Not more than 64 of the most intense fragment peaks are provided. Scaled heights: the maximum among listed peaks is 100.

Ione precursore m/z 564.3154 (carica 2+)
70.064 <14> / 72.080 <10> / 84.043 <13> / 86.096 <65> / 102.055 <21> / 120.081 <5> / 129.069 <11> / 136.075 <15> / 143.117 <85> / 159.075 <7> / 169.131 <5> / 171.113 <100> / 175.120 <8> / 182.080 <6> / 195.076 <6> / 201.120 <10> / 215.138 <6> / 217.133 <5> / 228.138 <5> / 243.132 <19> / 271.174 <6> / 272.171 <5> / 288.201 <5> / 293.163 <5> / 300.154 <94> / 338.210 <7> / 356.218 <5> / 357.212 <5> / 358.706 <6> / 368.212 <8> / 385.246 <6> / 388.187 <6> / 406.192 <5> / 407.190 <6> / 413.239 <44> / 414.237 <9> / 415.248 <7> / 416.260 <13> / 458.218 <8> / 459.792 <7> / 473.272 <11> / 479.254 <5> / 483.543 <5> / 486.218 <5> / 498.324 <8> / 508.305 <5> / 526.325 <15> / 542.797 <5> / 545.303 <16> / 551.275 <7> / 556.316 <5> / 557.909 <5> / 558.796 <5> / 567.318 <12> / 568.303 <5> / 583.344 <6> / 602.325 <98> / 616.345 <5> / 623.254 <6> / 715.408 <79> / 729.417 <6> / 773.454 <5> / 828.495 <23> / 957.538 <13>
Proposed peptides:
1. GIEIIGEQLR - 90%
PTMs: none; Theoretical neutral mass: 1126.6346 Da; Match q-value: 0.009; From protein: Ketol-acid reductoisomerase (NADP(+)) (ilvC, A0A7L9GLI5); Organism: Pseudomonas taiwanensis; Precursor neutral mass: 1126.616 Da
Labelled peaks: 175.12 is y1 | 288.20 is y2 | 416.26 is y3 | 545.30 is y4 | 602.33 is y5 | 715.41 is y6 | 828.50 is y7 | 957.54 is y8 | 171.11 is b2 | 300.15 is b3 | 413.24 is b4 | 526.33 is b5 | 583.34 is b6 | 271.17 is y2-NH3 | 508.31 is b5-H2O | 143.12 is a2 | 385.25 is a4 | 498.32 is a5 | 215.14 is internal-IE-CO | 243.13 is internal-IE | 356.22 is internal-IEI | 84.04 is immonium E-H2O | 86.10 is immonium L/I | 102.06 is immonium E

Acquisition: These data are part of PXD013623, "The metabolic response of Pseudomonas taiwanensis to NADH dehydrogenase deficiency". In terms of species, the sample is from Pseudomonas taiwanensis. Experimental condition: strain: VLB120; material: cells. Digestion of the proteins employed trypsin. Spectra were acquired on 6550 iFunnel Q-TOF LC/MS.